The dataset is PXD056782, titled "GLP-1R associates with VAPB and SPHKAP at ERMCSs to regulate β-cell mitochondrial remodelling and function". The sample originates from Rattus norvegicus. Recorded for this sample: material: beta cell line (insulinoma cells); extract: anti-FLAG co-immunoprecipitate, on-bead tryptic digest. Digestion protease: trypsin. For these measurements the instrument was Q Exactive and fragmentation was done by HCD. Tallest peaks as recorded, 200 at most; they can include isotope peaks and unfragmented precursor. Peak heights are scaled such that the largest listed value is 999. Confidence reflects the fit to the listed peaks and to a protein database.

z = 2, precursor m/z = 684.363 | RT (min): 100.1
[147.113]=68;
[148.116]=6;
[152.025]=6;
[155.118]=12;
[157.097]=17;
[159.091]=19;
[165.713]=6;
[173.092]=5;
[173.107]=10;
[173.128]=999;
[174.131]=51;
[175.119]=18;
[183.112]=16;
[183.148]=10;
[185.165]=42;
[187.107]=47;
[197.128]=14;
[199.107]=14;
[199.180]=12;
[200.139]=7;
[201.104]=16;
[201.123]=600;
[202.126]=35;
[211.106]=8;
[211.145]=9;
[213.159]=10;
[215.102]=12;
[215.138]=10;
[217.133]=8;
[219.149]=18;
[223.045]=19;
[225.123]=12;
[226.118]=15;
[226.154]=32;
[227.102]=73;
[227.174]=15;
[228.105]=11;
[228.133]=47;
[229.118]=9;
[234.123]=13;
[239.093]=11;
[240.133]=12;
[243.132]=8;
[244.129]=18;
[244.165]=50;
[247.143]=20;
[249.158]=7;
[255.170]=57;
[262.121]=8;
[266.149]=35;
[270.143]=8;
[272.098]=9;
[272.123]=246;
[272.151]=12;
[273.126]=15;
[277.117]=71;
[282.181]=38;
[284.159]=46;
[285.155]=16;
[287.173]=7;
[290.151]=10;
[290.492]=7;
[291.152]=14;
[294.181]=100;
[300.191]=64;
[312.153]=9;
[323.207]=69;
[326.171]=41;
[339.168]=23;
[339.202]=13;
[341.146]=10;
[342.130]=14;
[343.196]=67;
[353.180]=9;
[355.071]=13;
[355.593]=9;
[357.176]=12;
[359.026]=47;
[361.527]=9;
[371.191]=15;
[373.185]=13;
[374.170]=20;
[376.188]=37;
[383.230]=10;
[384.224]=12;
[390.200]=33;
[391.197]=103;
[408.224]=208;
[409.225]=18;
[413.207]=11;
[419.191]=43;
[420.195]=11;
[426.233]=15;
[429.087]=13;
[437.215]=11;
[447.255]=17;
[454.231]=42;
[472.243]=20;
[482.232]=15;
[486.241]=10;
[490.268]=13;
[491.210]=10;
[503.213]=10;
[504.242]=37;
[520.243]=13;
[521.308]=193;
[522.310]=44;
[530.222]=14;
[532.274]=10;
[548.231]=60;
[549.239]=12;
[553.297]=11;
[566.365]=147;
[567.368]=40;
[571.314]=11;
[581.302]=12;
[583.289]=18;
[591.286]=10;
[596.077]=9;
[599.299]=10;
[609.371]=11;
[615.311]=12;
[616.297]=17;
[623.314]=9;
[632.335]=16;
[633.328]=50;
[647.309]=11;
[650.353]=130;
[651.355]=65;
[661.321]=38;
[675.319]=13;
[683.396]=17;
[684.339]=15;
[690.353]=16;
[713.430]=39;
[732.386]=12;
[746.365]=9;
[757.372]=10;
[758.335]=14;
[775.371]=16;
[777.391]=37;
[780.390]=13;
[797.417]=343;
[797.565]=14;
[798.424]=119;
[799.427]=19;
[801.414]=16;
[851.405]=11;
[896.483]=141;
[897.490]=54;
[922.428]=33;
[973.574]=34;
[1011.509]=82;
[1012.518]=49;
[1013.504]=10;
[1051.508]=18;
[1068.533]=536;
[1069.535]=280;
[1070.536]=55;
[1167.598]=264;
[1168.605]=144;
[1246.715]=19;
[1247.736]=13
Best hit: SLVGDVFELNFK 99%
Calculated mass: 1366.7133 Da; Matched intensity: 75%; Cleavages seen: 10 of 11; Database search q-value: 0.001; Taxon: Rattus norvegicus; Measured neutral mass: 1366.711 Da; Residues whose order the peaks leave open: S1-L2
Fragment ions:
y(1): 147.113
y(2): 294.181
y(3): 408.224
y(4): 521.308
y(5): 650.353
y(6): 797.417
y(7): 896.483
y(8): 1011.509
y(9): 1068.533
y(10): 1167.598
b(2): 201.123
b(3): 300.191
b(5): 472.243
b(6): 571.314
y(3)-NH3: 391.197
y(5)-H2O: 632.335
y(5)-NH3: 633.328
y(6)-NH3: 780.390
y(9)-NH3: 1051.508
b(2)-H2O: 183.112
b(3)-H2O: 282.181
b(4)-H2O: 339.202
b(5)-H2O: 454.231
b(6)-H2O: 553.297
a(2): 173.128
internal VG: 157.097
internal LV-CO: 185.165
internal DV-CO: 187.107
internal LN-CO: 200.139
internal LV: 213.159
internal DV: 215.102
internal EL-CO: 215.138
internal VF-CO: 219.149
internal EL-H2O: 225.123
internal LN: 228.133
internal EL: 243.132
internal VF: 247.143
internal VGD: 272.123
internal FE: 277.117
internal ELN-H2O: 339.168
internal ELN: 357.176
internal VGDV: 371.191
internal VFE: 376.188
internal FEL: 390.200
internal GDVF: 419.191
internal DVFE: 491.210
internal FELN: 504.242
y(1) isotope: 148.116
a(2) isotope: 174.131
b(2) isotope: 202.126
internal VGD isotope: 273.126
y(3) isotope: 409.225
internal GDVF isotope: 420.195
y(4) isotope: 522.310
y(5) isotope: 651.355
y(6) isotope: 798.424
y(6) 2nd isotope: 799.427
y(7) isotope: 897.490
y(8) isotope: 1012.518
y(9) isotope: 1069.535
y(9) 2nd isotope: 1070.536
y(10) isotope: 1168.605